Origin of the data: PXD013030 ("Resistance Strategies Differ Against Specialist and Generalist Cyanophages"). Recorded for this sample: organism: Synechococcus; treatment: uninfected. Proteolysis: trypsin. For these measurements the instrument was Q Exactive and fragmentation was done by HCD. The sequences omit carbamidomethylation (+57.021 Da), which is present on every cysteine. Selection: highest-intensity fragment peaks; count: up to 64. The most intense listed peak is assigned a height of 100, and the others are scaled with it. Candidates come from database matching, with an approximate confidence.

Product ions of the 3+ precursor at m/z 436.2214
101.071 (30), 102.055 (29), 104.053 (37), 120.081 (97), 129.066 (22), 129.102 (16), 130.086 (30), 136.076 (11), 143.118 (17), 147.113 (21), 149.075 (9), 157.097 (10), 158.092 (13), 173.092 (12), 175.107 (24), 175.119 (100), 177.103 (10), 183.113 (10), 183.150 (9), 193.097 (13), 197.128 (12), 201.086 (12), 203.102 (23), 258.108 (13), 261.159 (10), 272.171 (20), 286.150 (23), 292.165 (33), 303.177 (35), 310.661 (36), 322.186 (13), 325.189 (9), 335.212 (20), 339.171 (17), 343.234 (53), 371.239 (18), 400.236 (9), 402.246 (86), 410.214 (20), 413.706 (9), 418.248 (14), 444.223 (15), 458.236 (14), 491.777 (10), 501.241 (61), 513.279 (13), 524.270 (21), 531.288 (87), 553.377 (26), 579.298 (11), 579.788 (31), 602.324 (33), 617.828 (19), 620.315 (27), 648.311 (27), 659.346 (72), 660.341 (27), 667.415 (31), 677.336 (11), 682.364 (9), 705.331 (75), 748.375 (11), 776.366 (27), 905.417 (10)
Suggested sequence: SRAEGFGAEVQR
Posterior probability: 99%
Explained intensity: 56%
Backbone bonds with an ion: 9 of 11
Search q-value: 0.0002
Precursor neutral mass: 1305.642 Da
Residues whose order the peaks leave open: S1-A3
What each peak is: 175.12 is y1, 303.18 is y2, 402.25 is y3, 531.29 is y4, 602.32 is y5, 659.35 is y6, 158.09 is b3(2+), 444.22 is b4, 501.24 is b5, 648.31 is b6, 705.33 is b7, 776.37 is b8, 905.42 is b9, 286.15 is y2-NH3, 513.28 is y4-H2O, 620.32 is a6, 677.34 is a7, 748.38 is a8, 129.07 is int(GA), 173.09 is int(AE-CO), 201.09 is int(AE), 258.11 is int(AEG), 101.07 is Q immonium, 102.06 is E immonium, 120.08 is F immonium